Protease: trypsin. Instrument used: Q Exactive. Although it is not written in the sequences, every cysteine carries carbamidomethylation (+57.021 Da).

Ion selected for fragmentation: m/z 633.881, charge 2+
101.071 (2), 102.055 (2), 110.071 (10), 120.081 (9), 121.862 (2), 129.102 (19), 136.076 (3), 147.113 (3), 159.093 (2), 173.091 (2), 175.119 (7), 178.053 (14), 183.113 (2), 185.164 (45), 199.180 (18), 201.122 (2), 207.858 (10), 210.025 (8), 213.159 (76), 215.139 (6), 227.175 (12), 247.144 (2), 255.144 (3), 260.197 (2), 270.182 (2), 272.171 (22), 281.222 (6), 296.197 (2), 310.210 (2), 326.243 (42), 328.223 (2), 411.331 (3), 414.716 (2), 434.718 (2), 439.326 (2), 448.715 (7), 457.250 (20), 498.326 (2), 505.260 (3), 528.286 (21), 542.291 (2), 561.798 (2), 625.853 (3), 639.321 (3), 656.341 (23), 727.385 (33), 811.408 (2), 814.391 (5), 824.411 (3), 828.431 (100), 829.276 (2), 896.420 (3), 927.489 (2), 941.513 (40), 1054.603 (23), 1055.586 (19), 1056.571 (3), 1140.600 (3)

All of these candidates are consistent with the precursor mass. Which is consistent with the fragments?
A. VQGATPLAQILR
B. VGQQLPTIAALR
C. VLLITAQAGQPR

C fits best. How many b and y ions does each candidate match? 1 for A, 1 for B and 13 for C.

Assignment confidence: firm, 99%
Labelled peaks: {"Q immonium": 101.07, "internal TA": 173.09, "y1": 175.12, "a2": 185.16, "internal LL-CO": 199.18, "b2": 213.16, "internal IT": 215.14, "internal LL": 227.18, "y2-NH3": 255.14, "y2": 272.17, "internal LIT-H2O": 310.21, "b3": 326.24, "internal LIT": 328.22, "a4": 411.33, "y8++": 414.72, "b4": 439.33, "y4": 457.25, "y5": 528.29, "y6-NH3": 639.32, "y6": 656.34, "y7": 727.39, "y8-NH3": 811.41, "y8": 828.43, "y9": 941.51, "y10": 1054.60}